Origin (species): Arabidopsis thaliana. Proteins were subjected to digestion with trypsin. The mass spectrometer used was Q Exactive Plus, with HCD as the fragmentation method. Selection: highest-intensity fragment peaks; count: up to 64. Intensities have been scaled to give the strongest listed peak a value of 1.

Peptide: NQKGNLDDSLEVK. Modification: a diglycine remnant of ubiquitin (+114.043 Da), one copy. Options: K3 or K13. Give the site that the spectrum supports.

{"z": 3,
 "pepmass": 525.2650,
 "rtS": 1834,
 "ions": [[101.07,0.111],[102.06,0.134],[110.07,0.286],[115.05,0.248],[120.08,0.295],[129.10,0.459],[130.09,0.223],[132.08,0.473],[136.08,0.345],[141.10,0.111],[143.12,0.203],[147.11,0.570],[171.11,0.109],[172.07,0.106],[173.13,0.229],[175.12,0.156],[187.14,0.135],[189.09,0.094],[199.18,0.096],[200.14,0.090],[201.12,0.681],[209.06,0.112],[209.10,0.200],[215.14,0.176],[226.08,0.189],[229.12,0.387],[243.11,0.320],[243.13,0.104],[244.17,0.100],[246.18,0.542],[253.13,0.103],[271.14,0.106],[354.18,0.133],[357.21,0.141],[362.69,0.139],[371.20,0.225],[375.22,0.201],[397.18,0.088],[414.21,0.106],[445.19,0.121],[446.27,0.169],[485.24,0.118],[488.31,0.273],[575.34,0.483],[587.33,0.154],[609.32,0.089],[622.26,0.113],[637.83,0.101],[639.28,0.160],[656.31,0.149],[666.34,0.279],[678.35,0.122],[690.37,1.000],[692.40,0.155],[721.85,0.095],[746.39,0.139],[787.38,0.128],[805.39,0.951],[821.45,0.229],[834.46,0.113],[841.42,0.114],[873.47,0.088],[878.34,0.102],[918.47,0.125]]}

K3 bears the modification, and the peptide is NQK(gg)GNLDDSLEVK. The ions y1 at 147.11, y6 at 690.37 and y7 at 805.39 fit K3 and not K13.

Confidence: 0.99
Fragment ions: 101.07 [immonium Q]; 102.06 [immonium E]; 129.10 [y1-H2O]; 130.09 [y1-NH3]; 147.11 [y1]; 172.07 [int. GN]; 173.13 [int. SL-CO]; 201.12 [int. SL]; 215.14 [int. LE-CO]; 226.08 [b2-NH3]; 229.12 [int. LD]; 243.11 [b2]; 243.13 [int. LE]; 246.18 [y2]; 357.21 [y3-H2O]; 371.20 [int. QK(gg)]; 375.22 [y3]; 414.21 [int. K(gg)GN]; 445.19 [int. DSLE]; 485.24 [b3]; 488.31 [y4]; 575.34 [y5]; 639.28 [b5-NH3]; 656.31 [b5]; 666.34 [y11^2]; 690.37 [y6]; 721.85 [y12-NH3^2]; 787.38 [y7-H2O]; 805.39 [y7]; 918.47 [y8]